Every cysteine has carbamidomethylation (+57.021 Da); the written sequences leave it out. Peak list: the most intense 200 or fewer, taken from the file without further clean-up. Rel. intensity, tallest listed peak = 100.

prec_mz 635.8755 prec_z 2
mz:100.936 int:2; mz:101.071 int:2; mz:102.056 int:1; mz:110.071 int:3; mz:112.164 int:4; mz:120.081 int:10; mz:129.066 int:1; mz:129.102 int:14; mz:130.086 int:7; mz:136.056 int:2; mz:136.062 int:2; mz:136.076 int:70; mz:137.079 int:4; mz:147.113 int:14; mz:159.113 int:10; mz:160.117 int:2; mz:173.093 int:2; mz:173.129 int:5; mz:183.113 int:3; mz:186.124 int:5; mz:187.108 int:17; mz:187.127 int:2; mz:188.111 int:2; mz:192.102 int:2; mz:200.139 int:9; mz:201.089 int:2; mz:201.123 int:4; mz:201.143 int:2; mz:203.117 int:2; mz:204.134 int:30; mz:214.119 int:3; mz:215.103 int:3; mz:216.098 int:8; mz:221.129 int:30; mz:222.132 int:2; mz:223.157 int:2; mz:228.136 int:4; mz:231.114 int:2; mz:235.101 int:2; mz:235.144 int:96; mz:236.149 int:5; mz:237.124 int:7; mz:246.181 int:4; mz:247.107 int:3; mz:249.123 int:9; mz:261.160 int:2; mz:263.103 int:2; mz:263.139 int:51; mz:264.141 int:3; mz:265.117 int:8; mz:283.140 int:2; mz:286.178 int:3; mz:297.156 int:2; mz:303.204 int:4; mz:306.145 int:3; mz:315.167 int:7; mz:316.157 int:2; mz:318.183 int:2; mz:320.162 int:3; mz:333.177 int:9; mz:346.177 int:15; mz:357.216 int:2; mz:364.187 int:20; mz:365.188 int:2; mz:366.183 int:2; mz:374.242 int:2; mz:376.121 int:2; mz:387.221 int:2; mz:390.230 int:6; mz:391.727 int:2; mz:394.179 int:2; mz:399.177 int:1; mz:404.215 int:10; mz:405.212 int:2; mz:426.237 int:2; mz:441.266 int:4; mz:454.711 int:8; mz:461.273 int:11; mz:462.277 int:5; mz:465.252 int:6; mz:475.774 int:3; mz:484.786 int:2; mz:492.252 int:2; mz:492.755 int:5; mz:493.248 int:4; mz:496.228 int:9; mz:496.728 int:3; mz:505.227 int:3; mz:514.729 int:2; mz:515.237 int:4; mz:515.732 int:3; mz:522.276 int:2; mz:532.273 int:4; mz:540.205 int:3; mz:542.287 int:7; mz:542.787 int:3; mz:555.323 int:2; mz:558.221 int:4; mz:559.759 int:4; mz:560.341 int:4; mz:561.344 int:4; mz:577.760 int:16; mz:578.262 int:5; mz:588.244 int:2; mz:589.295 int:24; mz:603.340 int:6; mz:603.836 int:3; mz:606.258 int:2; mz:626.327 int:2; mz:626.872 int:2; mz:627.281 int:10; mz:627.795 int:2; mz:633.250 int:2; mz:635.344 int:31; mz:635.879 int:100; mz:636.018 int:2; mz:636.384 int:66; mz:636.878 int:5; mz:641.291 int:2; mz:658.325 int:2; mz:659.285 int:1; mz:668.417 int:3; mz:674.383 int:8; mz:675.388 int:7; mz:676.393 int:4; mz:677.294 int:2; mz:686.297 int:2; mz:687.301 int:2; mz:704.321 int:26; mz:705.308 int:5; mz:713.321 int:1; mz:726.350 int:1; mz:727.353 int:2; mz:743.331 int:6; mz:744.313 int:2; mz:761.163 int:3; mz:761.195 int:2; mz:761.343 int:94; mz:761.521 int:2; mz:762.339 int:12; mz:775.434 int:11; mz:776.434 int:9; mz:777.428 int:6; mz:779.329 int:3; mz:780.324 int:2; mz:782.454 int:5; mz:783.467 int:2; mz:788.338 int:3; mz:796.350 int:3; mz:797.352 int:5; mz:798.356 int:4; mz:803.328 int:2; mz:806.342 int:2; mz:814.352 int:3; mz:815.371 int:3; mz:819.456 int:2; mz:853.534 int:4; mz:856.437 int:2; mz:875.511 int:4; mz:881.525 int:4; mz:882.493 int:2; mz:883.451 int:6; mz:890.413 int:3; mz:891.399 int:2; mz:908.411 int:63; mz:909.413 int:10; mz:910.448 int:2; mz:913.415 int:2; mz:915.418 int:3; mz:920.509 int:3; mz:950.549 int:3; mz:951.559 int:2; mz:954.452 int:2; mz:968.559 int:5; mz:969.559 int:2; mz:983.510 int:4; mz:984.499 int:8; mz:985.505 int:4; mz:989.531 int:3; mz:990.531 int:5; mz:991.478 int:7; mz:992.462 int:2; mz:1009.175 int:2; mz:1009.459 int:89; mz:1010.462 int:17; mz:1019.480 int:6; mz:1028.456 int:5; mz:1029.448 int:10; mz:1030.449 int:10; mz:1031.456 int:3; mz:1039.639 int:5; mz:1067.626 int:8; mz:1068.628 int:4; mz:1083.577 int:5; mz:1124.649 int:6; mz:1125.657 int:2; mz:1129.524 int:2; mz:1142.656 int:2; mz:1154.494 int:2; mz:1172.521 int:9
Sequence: RISPTLNVSVGK (highly likely)
PTMs: none
Elemental formula: C55H99N17O17
Bonds covered: 7 of 11
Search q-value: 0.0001
Neutral mass: 1269.736 Da
Stretches of unproven order: R1-T5
Explained peaks:
| m/z | ion |
|---|---|
| 147.11 | y1 |
| 204.13 | y2 |
| 303.20 | y3 |
| 390.23 | y4 |
| 603.34 | y6 |
| 555.32 | b5 |
| 668.42 | b6 |
| 782.45 | b7 |
| 391.73 | b7^2+ |
| 881.53 | b8 |
| 441.27 | b8^2+ |
| 968.56 | b9 |
| 484.79 | b9^2+ |
| 1067.63 | b10 |
| 1124.65 | b11 |
| 129.10 | y1-H2O |
| 130.09 | y1-NH3 |
| 186.12 | y2-H2O |
| 187.11 | y2-NH3 |
| 286.18 | y3-NH3 |
| 950.55 | b9-H2O |
| 475.77 | b9-H2O^2+ |
| 853.53 | a8 |
| 626.87 | p-H2O^2+ |
| 635.88 | p^2+ |
| 188.11 | y2-NH3 isotope |
| 636.38 | p^2+ isotope |
| 951.56 | b9-H2O isotope |
| 969.56 | b9 isotope |
| 1068.63 | b10 isotope |
| 1125.66 | b11 isotope |
Further peaks fit a co-eluting peptide: NLCHSTTVDVTNVSQVK (3+, m/z 634.65): b2 228.14, y2 246.18, y3 374.24, y4 461.27, y5 560.34, y6 674.38, y7 775.43, b7 814.35, y9 989.53, b9 1028.46

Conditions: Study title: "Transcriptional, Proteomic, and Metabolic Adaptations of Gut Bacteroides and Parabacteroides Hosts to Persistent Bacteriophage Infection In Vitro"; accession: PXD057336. Proteolysis: trypsin. Which instrument and fragmentation? Orbitrap Exploris 480 and HCD.